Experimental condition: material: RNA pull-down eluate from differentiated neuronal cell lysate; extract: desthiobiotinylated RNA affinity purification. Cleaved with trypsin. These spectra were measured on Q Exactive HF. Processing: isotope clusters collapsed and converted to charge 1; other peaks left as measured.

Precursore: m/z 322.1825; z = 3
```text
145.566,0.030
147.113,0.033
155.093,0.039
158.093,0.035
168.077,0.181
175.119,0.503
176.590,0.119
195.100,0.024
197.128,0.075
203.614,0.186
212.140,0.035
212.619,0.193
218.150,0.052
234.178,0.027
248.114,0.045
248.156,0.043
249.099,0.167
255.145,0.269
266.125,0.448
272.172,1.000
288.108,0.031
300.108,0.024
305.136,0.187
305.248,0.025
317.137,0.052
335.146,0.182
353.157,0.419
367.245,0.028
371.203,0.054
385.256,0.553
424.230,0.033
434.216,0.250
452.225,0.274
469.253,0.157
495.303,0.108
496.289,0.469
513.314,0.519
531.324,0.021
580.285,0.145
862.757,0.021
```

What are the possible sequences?
HQSVQLPR
How sure: 99%

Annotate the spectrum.
158.093 = y1-NH3 | 168.077 = b3-H2O^2 | 175.119 = y1 | 248.114 = b2-H2O | 249.099 = b2-NH3 | 255.145 = y2-NH3 | 266.125 = b2 | 272.172 = y2 | 335.146 = b3-H2O | 353.157 = b3 | 367.245 = y3-H2O | 385.256 = y3 | 424.230 = a4 | 434.216 = b4-H2O | 452.225 = b4 | 495.303 = y4-H2O | 496.289 = y4-NH3 | 513.314 = y4 | 580.285 = b5

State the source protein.
Polypyrimidine tract-binding protein 1 (Ptbp1, P17225), residues 435 to 442.

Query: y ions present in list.
y1, y2, y3 and y4.